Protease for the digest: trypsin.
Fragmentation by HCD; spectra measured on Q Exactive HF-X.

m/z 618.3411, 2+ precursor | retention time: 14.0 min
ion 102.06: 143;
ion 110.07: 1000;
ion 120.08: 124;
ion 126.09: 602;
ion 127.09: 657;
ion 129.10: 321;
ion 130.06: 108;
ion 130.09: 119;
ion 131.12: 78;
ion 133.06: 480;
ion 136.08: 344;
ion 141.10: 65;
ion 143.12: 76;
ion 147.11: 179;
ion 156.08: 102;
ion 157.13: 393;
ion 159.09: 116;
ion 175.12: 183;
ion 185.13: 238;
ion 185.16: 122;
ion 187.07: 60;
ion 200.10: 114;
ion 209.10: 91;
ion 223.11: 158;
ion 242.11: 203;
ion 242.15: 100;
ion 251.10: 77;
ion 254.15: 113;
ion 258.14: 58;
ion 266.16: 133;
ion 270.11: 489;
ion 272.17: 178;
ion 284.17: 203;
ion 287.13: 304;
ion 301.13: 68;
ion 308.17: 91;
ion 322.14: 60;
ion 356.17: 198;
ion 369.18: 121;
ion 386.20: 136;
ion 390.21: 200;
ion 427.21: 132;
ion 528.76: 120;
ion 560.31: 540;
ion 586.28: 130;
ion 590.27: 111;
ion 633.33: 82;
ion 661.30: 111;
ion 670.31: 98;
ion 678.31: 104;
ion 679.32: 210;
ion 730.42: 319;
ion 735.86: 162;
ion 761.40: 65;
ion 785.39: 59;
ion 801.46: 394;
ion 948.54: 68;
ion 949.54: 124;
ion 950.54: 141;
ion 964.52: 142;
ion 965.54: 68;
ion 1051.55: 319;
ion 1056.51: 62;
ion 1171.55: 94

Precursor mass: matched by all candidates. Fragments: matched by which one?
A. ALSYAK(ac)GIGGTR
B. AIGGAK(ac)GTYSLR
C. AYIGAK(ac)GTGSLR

A, peptide ALSYAK(ac)GIGGTR.

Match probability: 99%
Identified fragments: 175.12 -> y1; 390.21 -> y4; 560.31 -> y6; 730.42 -> y7; 801.46 -> y8; 964.52 -> y9; 1051.55 -> y10; 185.13 -> b2; 254.15 -> b3-18; 157.13 -> a2; 322.14 -> int SYA; 126.09 -> imm K(ac)-17; 136.08 -> imm Y; 143.12 -> imm K(ac)